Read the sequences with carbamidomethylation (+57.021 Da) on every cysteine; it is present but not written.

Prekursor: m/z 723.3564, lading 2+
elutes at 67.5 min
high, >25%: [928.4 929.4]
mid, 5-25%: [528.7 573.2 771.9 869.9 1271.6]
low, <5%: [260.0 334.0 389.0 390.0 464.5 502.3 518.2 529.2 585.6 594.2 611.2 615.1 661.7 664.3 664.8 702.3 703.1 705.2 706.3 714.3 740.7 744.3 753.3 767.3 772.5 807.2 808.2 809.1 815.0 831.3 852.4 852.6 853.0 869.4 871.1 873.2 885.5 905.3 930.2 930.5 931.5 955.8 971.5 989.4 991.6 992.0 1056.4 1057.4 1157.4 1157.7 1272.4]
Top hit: [Gln->pyro-Glu]-QFMKPEEALVDR
Confidence: 0.99
Mods: cyclisation to pyroglutamate on the N-terminus
Mass error: -2.6 ppm
Matched intensity: 65%
Backbone bonds with an ion: 9 of 11
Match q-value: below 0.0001
Neutral mass: 1444.698 Da
Residues the ladder does not order: Q1-F2, V10-D11
Peak labels: 502.3 = y4; 528.7 = y9^2+; 573.2 = y5; 594.2 = y10^2+; 702.3 = y6; 703.1 = y6 isotope; 714.3 = precursor-H2O^2+; 744.3 = b6; 831.3 = y7; 928.4 = y8; 929.4 = y8 isotope; 1056.4 = y9; 1057.4 = b9; 1271.6 = b11

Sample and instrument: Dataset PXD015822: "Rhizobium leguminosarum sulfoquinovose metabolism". Sample source (organism): Rhizobium cf. leguminosarum. Whole-cell lysates in SDS buffer, acetone precipitation, urea/thiourea resuspension, TCEP reduction, chloroacetamide alkylation, overnight trypsin digestion, C18 StageTip cleanup; label-free DDA on LTQ Orbitrap Elite. Experimental condition: material: whole cell lysate; treatment: sulfoquinovose. Cleavage enzyme: trypsin. MS2 spectra: CID, acquired on LTQ Orbitrap Elite. Fragments were measured at unit resolution, so match them within 0.5 m/z.